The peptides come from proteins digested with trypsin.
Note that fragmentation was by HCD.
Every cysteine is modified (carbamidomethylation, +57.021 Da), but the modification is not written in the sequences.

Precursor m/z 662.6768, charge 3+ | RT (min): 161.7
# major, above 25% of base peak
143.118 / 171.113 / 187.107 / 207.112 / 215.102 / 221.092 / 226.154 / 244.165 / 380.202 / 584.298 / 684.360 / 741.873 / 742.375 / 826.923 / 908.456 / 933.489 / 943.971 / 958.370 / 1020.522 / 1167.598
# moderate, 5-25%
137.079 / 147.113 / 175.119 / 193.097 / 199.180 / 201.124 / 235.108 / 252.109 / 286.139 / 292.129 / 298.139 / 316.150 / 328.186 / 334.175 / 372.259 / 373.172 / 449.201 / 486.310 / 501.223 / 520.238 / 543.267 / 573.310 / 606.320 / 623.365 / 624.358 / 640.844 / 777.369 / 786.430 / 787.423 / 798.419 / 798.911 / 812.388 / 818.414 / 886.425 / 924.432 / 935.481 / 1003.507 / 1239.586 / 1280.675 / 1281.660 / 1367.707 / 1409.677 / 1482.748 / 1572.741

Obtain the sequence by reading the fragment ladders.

The precursor m/z of 662.6768 at charge 3+ translates to a neutral mass of 1985.009 Da.

The y series is read from the C-terminus and starts from water plus a proton (19.018):
y1 147.113: +128.095 = K
y2 244.165: +97.052 = P
y3 372.259: +128.094 = K
y4 486.310: +114.051 = N
y5 623.365: +137.055 = H
y6 786.430: +163.065 = Y
y7 933.489: +147.059 = F
y8 1020.522: +87.033 = S
y9 1167.598: +147.076 = F
y10 1280.675: +113.077 = L/I
y11 1367.707: +87.032 = S
y12 1482.748: +115.041 = D
Delta (MH+ - last y): 503.27 = a stretch of undetermined residues

In the b series, reading runs from the N-terminus and begins at a proton (1.007):
b2 171.113: +170.106 = perhaps A + V, or G + L/I (order unknown)
b3 334.175: +163.062 = Y

Joining the ladders at b 334.175 and y 1482.748: 170.10 = perhaps A + V, or G + L/I (order unknown)

The steps fix <gap 170.106>Y<gap 170.10>DSLFSFYHNKPK, where a mass stands for residues that they leave open. I and L are not distinguished.

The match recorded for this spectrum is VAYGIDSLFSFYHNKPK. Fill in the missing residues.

- VA: calculated 170.106, observed 170.106
- GI: calculated 170.106, observed 170.10
The peptide's calculated mass is 1985.005 Da.

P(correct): 99%
Matched peaks:
143.12 a2
147.11 y1
171.11 b2
193.10 int. YG-CO
201.12 int. SL
207.11 int. AY-CO
221.09 int. YG
226.15 y2-H2O
235.11 int. AY
244.17 y2
252.11 int. HN
286.14 int. GID
292.13 int. AYG
298.14 int. IDS-H2O
316.15 int. IDS
334.18 b3
372.26 y3
373.17 int. GIDS
380.20 int. HNK
449.20 int. YGID
486.31 y4
543.27 int. YHNK
584.30 y9^2+
623.37 y5
640.84 y10^2+
684.36 y11^2+
741.87 y12^2+
742.38 y12^2+ 13C
786.43 y6
798.42 y13^2+
818.41 y14-NH3^2+
826.92 y14^2+
908.46 y15^2+
933.49 y7
943.97 y16^2+
1003.51 y8-NH3
1020.52 y8
1167.60 y9
1280.68 y10
1367.71 y11
1482.75 y12